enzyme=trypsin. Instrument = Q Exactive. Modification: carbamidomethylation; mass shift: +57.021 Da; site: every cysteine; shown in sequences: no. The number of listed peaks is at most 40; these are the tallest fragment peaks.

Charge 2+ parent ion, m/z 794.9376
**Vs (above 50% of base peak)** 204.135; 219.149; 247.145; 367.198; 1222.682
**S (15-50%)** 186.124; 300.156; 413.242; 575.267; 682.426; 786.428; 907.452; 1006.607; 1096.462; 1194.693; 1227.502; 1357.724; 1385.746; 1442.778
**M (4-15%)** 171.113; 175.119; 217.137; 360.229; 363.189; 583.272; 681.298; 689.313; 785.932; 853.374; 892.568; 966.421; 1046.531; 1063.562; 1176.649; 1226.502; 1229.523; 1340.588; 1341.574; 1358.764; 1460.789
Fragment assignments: y(2) at 204.135, y(3) at 367.198, y(5) at 583.272, y(8) at 907.452, y(9) at 1063.562, y(10) at 1176.649, b(2) at 171.113, b(3) at 300.156, b(4) at 413.242, b(6) at 682.426, b(8) at 892.568, b(9) at 1006.607, b(11) at 1222.682, b(12) at 1385.746, b(13) at 1442.778, y(2)-18 at 186.124, y(9)-17 at 1046.531, a(11) at 1194.693, prec-18^2 at 785.932, prec-17^2 at 786.428
Peptide call: LGELLRPLNSEYGK
Reliability: confident, 99%
Monoisotopic mass: 1587.8621 Da; Mass error: -0.9 ppm; Matched intensity: 59%; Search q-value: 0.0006; Measured neutral mass: 1587.861 Da; Order not fixed by the main ion series: L1-G2, P7-L8, S10-E11